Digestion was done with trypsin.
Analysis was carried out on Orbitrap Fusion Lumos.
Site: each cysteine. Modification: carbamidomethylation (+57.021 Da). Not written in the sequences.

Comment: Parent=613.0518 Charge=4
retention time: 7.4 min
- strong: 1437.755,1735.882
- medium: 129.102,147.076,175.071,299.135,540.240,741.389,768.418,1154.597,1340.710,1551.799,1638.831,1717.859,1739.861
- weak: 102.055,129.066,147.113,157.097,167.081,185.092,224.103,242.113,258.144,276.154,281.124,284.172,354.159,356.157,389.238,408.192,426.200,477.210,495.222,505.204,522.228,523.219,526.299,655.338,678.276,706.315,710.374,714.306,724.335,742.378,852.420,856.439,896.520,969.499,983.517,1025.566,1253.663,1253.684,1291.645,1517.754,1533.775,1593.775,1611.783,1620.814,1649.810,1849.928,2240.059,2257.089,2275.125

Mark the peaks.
[(147.113, "y(1)"), (276.154, "y(2)"), (389.238, "y(3)"), (526.299, "y(4)"), (655.338, "y(5)"), (768.418, "y(6)"), (896.520, "y(7)"), (1025.566, "y(8)"), (1154.597, "y(9)"), (1253.684, "y(10)"), (1340.710, "y(11)"), (1437.755, "y(12)"), (1551.799, "y(13)"), (1638.831, "y(14)"), (1735.882, "y(15)"), (1849.928, "y(16)"), (2275.125, "y(21)"), (175.071, "b(2)"), (714.306, "b(8)"), (129.102, "y(1)-18"), (258.144, "y(2)-18"), (710.374, "y(12)-18(2+)"), (1533.775, "y(13)-18"), (1620.814, "y(14)-18"), (1717.859, "y(15)-18"), (2257.089, "y(21)-18"), (495.222, "b(6)-18"), (147.076, "a(2)"), (157.097, "SP-28 internal"), (167.081, "SP-18 internal"), (185.092, "SP internal"), (224.103, "PSG-18 internal"), (242.113, "PSG internal"), (281.124, "PSN-18 internal"), (299.135, "PSN internal"), (356.157, "GPSN internal"), (426.200, "PSGPS internal"), (540.240, "PSGPSN internal"), (102.055, "immonium E")]

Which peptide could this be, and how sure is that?
SSPSGPSNPSNPSVEEKLEHLEK (confidence 99%)

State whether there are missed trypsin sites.
It contains 1, located after K17.